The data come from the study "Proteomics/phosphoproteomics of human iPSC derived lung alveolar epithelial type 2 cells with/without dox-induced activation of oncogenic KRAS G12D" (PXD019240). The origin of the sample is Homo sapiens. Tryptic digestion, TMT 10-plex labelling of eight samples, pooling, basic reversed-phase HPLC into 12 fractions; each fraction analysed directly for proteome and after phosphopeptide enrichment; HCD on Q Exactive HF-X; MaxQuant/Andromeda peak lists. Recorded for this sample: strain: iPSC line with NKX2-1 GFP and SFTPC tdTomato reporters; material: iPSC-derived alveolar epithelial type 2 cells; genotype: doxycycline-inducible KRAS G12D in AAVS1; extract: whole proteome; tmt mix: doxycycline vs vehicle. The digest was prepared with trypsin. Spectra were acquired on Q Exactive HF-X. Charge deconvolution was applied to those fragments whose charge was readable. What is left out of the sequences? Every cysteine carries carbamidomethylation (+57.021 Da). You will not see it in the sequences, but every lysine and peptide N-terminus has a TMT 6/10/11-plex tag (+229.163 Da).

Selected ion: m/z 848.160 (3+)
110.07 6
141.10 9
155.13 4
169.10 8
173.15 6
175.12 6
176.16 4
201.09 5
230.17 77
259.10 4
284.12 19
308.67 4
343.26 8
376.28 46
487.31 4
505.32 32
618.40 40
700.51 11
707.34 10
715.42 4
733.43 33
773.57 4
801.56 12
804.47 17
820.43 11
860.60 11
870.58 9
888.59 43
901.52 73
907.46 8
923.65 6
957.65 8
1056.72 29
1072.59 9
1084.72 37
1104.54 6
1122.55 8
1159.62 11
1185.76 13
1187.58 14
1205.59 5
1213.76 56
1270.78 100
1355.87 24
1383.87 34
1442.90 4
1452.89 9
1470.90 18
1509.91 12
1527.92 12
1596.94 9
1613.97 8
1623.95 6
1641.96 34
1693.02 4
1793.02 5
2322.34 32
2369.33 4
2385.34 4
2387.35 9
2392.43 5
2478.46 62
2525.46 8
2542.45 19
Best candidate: LKTSPVEGLSGNPADLEK (prob. 99%)
Modified residues: only the fixed ones
Molecular formula: C104[13C]12H195N24[15N]3O35
Explained intensity: 77%
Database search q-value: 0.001
Protein match: Plasma membrane calcium-transporting ATPase 4 (ATP2B4, P23634)
Protein's organism: Homo sapiens
Order taken from the database: P5-V6
Peak labels:
mz,ion
376.28,y1
505.32,y2
618.40,y3
733.43,y4
804.47,y5
901.52,y6
1072.59,y8
1159.62,y9
343.26,b1
700.51,b2
801.56,b3
888.59,b4
1084.72,b6
1213.76,b7
1270.78,b8
1383.87,b9
1470.90,b10
1527.92,b11
1641.96,b12
487.31,y2-H2O
715.42,y4-H2O
870.58,b4-H2O
1452.89,b10-H2O
1509.91,b11-H2O
1623.95,b12-H2O
1793.02,b14-NH3
773.57,a3
860.60,a4
1056.72,a6
1185.76,a7
1355.87,a9
1442.90,a10
1613.97,a12
141.10,int(PA-CO)
169.10,int(PA)
259.10,int(SGN)
284.12,int(PAD)
230.17,tag ion